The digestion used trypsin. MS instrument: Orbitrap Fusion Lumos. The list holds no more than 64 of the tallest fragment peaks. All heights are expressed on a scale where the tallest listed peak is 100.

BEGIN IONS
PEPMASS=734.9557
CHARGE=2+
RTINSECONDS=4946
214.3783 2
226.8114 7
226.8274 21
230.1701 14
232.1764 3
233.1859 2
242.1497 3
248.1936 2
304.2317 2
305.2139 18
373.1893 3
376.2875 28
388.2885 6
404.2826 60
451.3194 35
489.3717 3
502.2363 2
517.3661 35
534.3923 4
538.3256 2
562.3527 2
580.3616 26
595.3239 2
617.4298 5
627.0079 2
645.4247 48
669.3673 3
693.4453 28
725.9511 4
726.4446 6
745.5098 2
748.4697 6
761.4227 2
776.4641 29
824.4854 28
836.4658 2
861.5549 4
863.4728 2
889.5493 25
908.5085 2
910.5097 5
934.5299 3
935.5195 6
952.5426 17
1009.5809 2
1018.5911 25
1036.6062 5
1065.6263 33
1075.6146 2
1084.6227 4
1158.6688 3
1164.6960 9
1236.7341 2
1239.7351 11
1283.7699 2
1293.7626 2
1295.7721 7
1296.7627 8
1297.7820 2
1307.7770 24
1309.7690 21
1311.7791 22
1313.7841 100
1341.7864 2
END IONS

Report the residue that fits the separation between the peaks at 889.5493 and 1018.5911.
Gap 129.0418: glutamate (E), residue mass 129.0426.

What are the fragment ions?
404.28 → b1+
645.42 → b3+
451.32 → y1+
517.37 → b2+
1065.63 → y6+
776.46 → b4+
376.29 → a1+
824.49 → y4+
693.45 → y3+
580.36 → y2+
1018.59 → b6+
889.55 → b5+
305.21 → tag ion
952.54 → y5+
748.47 → a4+
935.52 → y5-NH3+
726.44 → p-NH3++
617.43 → a3+
725.95 → p-H2O++
861.55 → a5+
373.19 → internal LQM
489.37 → a2+
242.15 → internal LQ
934.53 → y5-H2O+
562.35 → y2-H2O+

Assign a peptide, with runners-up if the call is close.
* (tmtpro)-VLQMLEK(tmtpro) [99%]

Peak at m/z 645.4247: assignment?
m/z 645.4247 is due to b3+, that is, the first 3 residues (VLQ), charge 1+.